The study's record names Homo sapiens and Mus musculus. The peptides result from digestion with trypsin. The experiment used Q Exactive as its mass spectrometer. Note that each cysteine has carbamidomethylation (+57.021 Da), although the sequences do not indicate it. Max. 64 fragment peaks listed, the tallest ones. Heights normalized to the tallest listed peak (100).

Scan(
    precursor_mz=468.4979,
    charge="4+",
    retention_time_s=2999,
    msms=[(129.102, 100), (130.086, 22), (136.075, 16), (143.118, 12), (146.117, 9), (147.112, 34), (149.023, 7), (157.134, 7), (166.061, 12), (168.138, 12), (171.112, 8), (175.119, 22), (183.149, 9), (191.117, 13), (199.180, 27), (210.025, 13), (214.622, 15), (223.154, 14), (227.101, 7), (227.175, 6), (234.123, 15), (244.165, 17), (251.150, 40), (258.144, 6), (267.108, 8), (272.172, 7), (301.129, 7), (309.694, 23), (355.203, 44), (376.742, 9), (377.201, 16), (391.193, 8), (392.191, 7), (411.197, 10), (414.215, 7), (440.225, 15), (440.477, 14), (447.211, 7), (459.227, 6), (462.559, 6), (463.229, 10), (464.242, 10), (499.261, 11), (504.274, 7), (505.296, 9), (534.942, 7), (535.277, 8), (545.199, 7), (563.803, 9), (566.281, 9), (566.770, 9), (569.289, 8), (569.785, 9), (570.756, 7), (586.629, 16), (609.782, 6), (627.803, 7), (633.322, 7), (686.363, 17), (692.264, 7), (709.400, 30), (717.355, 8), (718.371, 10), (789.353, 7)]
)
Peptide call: LHETLKQCQDLKTEK
Chance of being right: 99%
PTMs: only the fixed ones
Formula: C79H135N23O27S
Precursor error: +0.3 ppm
Backbone bonds with an ion: 7 of 14
Source protein: Nuclear mitotic apparatus protein 1 (NUMA1, Q14980)
Observed mass: 1869.962 Da
Order taken from the database: E3-Q9, T13-E14
Matched peaks: 129.102 y1-H2O, 251.150 b2, 147.112 y1, 309.694 y5++, 130.086 y1-NH3, 377.201 y3, 586.629 y14+++, 440.225 y14++++, 223.154 a2, 440.477 y14++++ isotope, 463.229 b4-H2O, 505.296 y4, 569.785 b9++, 566.770 y9-NH3++, 258.144 y2-H2O